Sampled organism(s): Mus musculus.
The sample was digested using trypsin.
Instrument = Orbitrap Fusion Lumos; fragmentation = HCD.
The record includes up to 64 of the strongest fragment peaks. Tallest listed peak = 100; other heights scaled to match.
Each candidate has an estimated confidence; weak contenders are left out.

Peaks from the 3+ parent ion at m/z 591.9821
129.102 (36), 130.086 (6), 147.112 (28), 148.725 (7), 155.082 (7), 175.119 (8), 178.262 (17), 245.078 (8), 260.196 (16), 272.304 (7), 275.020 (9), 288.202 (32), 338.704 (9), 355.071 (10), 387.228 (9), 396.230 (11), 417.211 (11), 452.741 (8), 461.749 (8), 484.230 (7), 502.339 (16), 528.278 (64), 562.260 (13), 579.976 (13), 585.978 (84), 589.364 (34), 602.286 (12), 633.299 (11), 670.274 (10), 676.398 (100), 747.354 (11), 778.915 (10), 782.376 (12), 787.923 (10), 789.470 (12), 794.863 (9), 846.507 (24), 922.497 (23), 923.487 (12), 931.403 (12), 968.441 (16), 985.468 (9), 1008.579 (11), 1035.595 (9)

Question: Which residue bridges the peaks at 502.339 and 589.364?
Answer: The separation is 87.025, consistent with serine (S) at residue mass 87.032.

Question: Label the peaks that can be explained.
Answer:
y1 +K 147.11
y2 +L 260.20
y5 +GGK 502.34
y6 +S 589.36
y7 +S 676.40
y7^2 338.70
y8 +I 789.47
y9 +G 846.51
y15^2 787.92
b9 985.47
y1-18 129.10
y1-17 130.09
y15-18^2 778.92
b7-17 782.38
b9-17 968.44
b9-18^2 484.23
parent-18^3 585.98
int(DE) 245.08

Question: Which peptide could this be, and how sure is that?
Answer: QAEKVQDEGISSGGKLK, probability 99%

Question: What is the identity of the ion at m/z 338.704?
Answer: m/z: 338.704 | Ion: y7^2 | Description: the last 7 residues (SSGGKLK), charge 2+

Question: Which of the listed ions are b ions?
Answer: b9.